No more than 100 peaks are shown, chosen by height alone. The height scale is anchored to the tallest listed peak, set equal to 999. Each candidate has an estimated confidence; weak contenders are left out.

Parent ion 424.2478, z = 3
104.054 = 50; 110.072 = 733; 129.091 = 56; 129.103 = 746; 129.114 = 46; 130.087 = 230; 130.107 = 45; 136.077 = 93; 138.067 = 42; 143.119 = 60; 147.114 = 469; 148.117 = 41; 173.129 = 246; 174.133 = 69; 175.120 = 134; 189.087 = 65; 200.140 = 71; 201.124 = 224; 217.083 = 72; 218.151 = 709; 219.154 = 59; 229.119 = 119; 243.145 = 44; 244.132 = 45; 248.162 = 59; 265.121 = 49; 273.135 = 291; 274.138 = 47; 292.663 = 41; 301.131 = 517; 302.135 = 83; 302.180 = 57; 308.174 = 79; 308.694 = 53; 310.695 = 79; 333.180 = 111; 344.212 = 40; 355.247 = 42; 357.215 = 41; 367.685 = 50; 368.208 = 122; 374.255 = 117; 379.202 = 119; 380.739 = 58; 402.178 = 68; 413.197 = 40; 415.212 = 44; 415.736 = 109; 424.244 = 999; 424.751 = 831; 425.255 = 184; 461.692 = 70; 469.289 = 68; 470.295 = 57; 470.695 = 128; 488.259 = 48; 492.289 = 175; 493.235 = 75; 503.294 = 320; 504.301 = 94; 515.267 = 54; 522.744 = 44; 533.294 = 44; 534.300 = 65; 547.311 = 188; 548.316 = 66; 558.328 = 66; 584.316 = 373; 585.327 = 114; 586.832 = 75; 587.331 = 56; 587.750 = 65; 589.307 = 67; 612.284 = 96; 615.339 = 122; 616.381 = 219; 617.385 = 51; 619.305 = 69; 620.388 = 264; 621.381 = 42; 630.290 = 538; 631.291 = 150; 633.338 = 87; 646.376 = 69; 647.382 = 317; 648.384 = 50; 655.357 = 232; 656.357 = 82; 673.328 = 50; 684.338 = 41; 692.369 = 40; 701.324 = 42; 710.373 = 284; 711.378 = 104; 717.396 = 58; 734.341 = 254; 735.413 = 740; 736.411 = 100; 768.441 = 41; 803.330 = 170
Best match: RVVNDALEAKR [0.90]
PTMs: none
Chemical formula: C53H95N19O17
Calculated monoisotopic mass: 1269.7153 Da
Precursor mass error: +4.9 ppm
Bonds covered: 7 of 10
Protein: Acetyltransferase, GNAT family (DVU_2970, Q726Y6)
Neutral mass: 1269.722 Da
Order not shown by the fragments: R1-V3, A9-K10
Annotated peaks: 129.114 is a1, 175.120 is y1, 243.145 is y4-H2O^2+, 292.663 is b5^2+, 308.694 is y5^2+, 344.212 is y6^2+, 355.247 is b3, 374.255 is y3, 469.289 is b4, 503.294 is y4, 504.301 is y4 iso1, 584.316 is b5, 616.381 is y5, 617.385 is y5 iso1, 655.357 is b6, 656.357 is b6 iso1, 768.441 is b7
Likely also present: HYTIDAK [z=2] - 147.114 is y1, 218.151 is y2, 301.131 is b2, 333.180 is y3, 402.178 is b3, 515.267 is b4, 547.311 is y5, 630.290 is b5, 710.373 is y6

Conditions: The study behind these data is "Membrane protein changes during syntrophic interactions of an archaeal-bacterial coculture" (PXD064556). Species listed for the study: Nitratidesulfovibrio vulgaris str. Hildenborough and Methanococcus maripaludis S2. Conditions of this sample: material: whole cells; medium: CCMA medium, anaerobic, 37 °C; time: stationary phase. Peptides were produced with trypsin as the protease. Spectra from Orbitrap Exploris 480, fragmentation method HCD.